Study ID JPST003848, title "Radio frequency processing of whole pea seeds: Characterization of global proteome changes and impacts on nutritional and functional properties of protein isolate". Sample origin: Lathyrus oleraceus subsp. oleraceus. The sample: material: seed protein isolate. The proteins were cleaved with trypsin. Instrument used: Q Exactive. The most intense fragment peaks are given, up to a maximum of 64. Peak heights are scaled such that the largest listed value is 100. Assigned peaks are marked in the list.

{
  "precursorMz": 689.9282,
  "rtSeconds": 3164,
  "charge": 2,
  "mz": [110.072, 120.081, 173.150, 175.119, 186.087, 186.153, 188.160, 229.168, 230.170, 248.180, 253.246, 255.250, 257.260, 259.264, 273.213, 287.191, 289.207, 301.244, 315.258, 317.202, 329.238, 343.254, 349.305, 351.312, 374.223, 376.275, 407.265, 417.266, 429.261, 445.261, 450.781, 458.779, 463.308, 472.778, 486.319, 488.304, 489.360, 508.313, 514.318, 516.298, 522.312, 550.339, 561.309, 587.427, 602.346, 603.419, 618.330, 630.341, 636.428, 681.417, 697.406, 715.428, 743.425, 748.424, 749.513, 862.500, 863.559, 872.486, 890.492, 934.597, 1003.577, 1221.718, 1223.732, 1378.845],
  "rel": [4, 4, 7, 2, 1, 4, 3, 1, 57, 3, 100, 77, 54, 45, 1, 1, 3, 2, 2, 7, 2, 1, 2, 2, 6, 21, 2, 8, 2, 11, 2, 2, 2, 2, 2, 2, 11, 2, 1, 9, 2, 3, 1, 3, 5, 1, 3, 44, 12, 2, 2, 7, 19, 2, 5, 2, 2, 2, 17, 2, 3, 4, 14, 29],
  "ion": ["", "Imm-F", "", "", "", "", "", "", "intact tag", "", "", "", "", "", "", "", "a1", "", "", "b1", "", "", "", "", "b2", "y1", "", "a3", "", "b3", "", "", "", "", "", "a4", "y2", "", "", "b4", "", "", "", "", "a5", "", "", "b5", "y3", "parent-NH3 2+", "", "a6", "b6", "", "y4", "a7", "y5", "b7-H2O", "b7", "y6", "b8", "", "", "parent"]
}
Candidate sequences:
#1 (+229.16)-SGAANIFIK(+229.16) 99%
Modified residues: a TMT 6/10/11-plex tag on the N-terminus and a TMT 6/10/11-plex tag on K9
Molecular formula: C58[13C]8H109N13[15N]2O16
Precursor error: +2.4 ppm
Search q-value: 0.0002
Organism: Pisum sativum
Order not fixed by the main ion series: none